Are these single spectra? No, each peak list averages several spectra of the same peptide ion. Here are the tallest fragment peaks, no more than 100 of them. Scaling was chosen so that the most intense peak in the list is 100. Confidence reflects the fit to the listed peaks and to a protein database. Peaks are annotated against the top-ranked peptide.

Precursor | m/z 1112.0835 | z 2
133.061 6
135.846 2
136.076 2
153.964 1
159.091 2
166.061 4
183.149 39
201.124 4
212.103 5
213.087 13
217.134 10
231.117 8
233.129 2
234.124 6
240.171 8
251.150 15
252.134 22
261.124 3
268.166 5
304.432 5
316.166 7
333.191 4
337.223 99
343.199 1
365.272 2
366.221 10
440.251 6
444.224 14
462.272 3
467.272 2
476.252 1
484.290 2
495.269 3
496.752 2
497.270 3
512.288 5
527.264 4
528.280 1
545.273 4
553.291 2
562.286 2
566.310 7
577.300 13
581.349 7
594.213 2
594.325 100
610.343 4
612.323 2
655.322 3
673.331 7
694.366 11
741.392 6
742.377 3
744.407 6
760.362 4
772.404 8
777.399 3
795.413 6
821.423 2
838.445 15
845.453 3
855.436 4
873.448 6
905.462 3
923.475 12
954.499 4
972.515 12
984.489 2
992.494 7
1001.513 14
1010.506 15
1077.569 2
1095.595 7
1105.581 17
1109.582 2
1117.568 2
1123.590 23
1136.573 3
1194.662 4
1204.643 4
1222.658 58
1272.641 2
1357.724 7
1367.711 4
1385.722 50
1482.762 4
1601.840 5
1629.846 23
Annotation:
mz,ion
133.061,y1
136.076,imm(Y)
201.124,int. SL
212.103,y2-18
213.087,y2-17
233.129,int. YP-28
251.150,b2
252.134,int. PGP
261.124,int. YP
268.166,int. GPI
316.166,int. PFA
343.199,y3
440.251,y4
444.224,int. PFAQ
462.272,int. PGPIP
467.272,a4
495.269,b4
497.270,y5
545.273,int. PFAQT
553.291,b10-18^2
566.310,b5
577.300,y6-17
594.325,y6
673.331,int. PFAQTQ
694.366,b6
741.392,y7
777.399,b7-18
795.413,b7
821.423,y8-17
838.445,y8
855.436,b15-17^2
905.462,b8-18
923.475,b8
984.489,y9-17
992.494,b9-18
1001.513,y9
1010.506,b9
1095.595,a10
1105.581,b10-18
1123.590,b10
1194.662,a11
1204.643,b11-18
1222.658,b11
1357.724,a12
1367.711,b12-18
1385.722,b12
1482.762,b13
1601.840,a14
1629.846,b14
Sequences that fit:
1. IHPFAQTQSLVYPFPGPIPN: almost certain
Elemental formula: C107H155N25O27
Calculated monoisotopic mass: 2222.1524 Da
Order taken from the database: I1-H2, P3-F4, I18-P19

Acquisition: Origin (species): Escherichia coli. Method used for fragmentation: HCD.